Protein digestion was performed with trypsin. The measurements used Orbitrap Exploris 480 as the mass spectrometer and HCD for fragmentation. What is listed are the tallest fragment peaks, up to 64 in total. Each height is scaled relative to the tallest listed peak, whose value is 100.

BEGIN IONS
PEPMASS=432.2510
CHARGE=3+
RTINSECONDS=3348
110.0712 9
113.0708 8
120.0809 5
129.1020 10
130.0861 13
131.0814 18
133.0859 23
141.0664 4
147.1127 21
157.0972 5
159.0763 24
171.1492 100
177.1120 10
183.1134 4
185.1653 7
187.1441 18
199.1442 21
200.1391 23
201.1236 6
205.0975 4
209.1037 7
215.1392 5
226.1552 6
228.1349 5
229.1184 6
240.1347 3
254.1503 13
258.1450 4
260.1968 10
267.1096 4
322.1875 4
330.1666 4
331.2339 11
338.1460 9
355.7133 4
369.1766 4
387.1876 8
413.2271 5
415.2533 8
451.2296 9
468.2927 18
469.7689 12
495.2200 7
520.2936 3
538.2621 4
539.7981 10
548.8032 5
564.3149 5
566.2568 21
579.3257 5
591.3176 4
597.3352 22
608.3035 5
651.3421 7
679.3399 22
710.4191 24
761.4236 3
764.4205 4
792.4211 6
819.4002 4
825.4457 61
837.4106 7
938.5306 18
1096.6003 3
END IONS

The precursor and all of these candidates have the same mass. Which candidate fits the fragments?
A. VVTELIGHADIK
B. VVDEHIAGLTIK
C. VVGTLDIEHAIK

Answer: C (VVGTLDIEHAIK). Matches (b and y ions) = 5 for A, 5 for B and 15 for C.

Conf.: 0.99
Matched peaks: 147.1127 [y1]; 260.1968 [y2]; 331.2339 [y3]; 468.2927 [y4]; 597.3352 [y5]; 710.4191 [y6]; 355.7133 [y6 2+]; 825.4457 [y7]; 413.2271 [y7 2+]; 938.5306 [y8]; 469.7689 [y8 2+]; 520.2936 [y9 2+]; 1096.6003 [y10]; 548.8032 [y10 2+]; 199.1442 [b2]; 129.1020 [y1-H2O]; 130.0861 [y1-NH3]; 579.3257 [y5-H2O]; 539.7981 [y10-H2O 2+]; 171.1492 [a2]; 131.0814 [int. GT-CO]; 141.0664 [int. GT-H2O]; 157.0972 [int. VG]; 159.0763 [int. GT]; 187.1441 [int. TL-CO]; 201.1236 [int. LD-CO]; 209.1037 [int. HA]; 215.1392 [int. TL]; 229.1184 [int. LD]; 240.1347 [int. VGT-H2O]; 258.1450 [int. VGT]; 267.1096 [int. EH]; 322.1875 [int. HAI]; 330.1666 [int. TLD]; 338.1460 [int. EHA]; 387.1876 [int. GTLD]; 451.2296 [int. IEHA]; 495.2200 [int. DIEH]; 110.0712 [imm(H)]